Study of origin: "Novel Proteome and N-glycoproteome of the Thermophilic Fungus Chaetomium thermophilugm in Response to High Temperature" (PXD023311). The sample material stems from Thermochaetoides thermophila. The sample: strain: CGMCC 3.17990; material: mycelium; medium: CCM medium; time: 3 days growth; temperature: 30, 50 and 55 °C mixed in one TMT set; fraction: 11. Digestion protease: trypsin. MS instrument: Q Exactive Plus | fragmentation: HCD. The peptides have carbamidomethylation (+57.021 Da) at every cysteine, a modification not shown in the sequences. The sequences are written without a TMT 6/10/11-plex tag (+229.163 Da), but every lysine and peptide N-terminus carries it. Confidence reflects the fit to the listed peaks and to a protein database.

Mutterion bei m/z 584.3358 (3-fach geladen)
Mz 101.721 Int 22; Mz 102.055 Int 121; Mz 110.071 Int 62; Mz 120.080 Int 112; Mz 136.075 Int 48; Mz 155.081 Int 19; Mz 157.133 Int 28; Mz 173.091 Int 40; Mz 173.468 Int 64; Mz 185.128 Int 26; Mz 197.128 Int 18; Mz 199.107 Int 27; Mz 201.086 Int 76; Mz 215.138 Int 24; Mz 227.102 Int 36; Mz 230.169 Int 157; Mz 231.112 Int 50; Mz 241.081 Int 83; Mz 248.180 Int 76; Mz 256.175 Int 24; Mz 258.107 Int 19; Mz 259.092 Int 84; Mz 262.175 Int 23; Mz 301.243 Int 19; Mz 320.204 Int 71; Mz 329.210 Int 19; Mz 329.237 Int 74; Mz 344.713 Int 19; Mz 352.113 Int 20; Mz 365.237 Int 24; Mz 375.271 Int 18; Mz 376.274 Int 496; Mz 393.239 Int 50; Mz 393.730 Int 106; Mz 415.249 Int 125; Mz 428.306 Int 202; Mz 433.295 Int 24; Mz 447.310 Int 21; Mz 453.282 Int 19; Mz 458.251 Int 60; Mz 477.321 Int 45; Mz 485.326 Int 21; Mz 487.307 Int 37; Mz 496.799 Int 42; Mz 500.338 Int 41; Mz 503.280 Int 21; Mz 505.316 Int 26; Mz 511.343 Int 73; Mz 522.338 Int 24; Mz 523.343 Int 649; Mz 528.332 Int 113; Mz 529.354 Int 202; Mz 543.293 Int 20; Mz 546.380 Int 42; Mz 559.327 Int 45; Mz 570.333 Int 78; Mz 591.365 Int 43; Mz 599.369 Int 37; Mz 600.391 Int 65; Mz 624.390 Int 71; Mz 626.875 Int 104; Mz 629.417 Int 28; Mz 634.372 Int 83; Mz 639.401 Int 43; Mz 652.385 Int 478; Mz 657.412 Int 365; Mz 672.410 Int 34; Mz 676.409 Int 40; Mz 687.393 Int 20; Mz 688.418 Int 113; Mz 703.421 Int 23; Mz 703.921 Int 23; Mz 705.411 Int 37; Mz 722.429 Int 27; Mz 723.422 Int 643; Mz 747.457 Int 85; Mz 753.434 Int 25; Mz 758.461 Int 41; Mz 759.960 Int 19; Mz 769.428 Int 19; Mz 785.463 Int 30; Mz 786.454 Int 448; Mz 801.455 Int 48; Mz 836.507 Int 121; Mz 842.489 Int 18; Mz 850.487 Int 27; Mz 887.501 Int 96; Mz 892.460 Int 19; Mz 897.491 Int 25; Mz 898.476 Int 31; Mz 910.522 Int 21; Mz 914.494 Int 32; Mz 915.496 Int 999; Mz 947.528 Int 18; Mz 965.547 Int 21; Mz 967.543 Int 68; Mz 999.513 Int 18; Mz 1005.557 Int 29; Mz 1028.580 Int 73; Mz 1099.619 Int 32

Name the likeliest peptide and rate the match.
1. VVTQEEIAEFK, probability 99%

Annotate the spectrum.
| m/z | ion |
|---|---|
| 102.055 | immonium E |
| 120.080 | immonium F |
| 157.133 | internal IA-CO |
| 173.091 | internal AE-CO |
| 185.128 | internal IA |
| 201.086 | internal AE |
| 230.169 | tag ion |
| 241.081 | internal EE-H2O |
| 258.107 | internal QE |
| 259.092 | internal EE |
| 262.175 | y2 2+ |
| 301.243 | a1 |
| 329.237 | b1 |
| 376.274 | y1 |
| 428.306 | b2 |
| 511.343 | b3-H2O |
| 523.343 | y2 |
| 529.354 | b3 |
| 629.417 | a4 |
| 634.372 | y3-H2O |
| 639.401 | b4-H2O |
| 652.385 | y3 |
| 657.412 | b4 |
| 705.411 | y4-H2O |
| 723.422 | y4 |
| 758.461 | a5 |
| 769.428 | b5-NH3 |
| 786.454 | b5 |
| 836.507 | y5 |
| 887.501 | a6 |
| 897.491 | b6-H2O |
| 898.476 | b6-NH3 |
| 915.496 | b6 |
| 965.547 | y6 |
| 1028.580 | b7 |
| 1099.619 | b8 |

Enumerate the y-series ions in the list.
y1, y2, y3, y4, y5 and y6.

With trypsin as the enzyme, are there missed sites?
Zero.

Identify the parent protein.
General negative regulator of transcription subunit 4 (CTHT_0043390, G0S8U0, Chaetomium thermophilum), residues 72 to 82.